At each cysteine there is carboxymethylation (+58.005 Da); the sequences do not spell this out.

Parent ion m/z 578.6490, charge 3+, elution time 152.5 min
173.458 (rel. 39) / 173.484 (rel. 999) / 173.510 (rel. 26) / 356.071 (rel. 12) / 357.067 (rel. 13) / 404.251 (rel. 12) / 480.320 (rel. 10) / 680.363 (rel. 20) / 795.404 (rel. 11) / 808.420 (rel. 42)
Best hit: ELQLESLLGAFESLGK
Probability: 60%
Alternative assignments: anything else (confidence 40%)
Neutral mass: 1732.925 Da
Assigned peaks: 404.251 (y4) | 680.363 (y6) | 808.420 (y8)

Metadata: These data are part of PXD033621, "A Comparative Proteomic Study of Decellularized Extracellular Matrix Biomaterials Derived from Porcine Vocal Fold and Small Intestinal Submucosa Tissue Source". organism=Sus scrofa. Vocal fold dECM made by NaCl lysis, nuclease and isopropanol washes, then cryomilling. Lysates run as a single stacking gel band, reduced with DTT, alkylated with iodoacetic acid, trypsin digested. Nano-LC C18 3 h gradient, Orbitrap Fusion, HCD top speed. Conditions of this sample: material: vocal fold; treatment: native (not decellularized). The enzyme used for digestion was trypsin. Run on Orbitrap Fusion.